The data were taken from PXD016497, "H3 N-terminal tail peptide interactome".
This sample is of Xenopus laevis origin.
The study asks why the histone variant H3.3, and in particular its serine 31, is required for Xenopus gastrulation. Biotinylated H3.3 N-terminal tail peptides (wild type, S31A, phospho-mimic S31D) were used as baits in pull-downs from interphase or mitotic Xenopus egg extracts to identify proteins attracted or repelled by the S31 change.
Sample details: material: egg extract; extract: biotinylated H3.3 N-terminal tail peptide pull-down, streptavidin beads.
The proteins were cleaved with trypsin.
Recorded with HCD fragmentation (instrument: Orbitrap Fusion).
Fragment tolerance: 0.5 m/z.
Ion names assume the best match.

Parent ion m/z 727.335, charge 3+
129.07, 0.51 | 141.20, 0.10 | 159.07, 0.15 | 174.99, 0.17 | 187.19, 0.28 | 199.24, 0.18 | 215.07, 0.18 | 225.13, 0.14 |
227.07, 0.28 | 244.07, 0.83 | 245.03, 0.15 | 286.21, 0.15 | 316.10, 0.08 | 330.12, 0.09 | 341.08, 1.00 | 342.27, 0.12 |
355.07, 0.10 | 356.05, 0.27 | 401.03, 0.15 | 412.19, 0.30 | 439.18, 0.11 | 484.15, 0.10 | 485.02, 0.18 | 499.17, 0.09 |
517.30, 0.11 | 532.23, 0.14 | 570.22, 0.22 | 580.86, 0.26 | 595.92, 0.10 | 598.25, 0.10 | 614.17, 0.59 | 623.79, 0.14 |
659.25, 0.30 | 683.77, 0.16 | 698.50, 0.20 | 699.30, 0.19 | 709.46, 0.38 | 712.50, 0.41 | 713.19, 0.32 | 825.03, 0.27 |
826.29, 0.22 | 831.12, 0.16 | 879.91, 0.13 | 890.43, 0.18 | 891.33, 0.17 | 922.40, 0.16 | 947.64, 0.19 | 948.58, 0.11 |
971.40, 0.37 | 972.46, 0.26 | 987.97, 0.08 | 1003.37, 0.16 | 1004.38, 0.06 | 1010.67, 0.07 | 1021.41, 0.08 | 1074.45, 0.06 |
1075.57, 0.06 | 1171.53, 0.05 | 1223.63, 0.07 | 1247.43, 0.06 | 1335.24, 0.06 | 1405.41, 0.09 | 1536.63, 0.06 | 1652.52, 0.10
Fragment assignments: [(244.07, "y2 +PK"), (570.22, "y6"), (698.50, "y7 +K"), (922.40, "y9 +SH"), (1021.41, "y10 +V"), (623.79, "y12++ +PQ"), (659.25, "y13++ +A"), (825.03, "y16++ +DTD"), (890.43, "y17++ +M"), (187.19, "b2 +AD"), (286.21, "b3 +V"), (401.03, "b4 +D"), (532.23, "b5 +M"), (129.07, "y1-H2O"), (227.07, "y2-NH3"), (159.07, "a2"), (341.08, "y10+++ or y3-H2O")]
Putative peptide: ADVDMDTDAPQVSHKPGGDPK, probability 99%
Calculated monoisotopic mass: 2178.9852 Da; Intensity explained: 40%; Precursor neutral mass: 2178.983 Da; Order not shown by the fragments: A1-D2, D6-D8, P10-Q11, S13-H14, P16-D19, P20-K21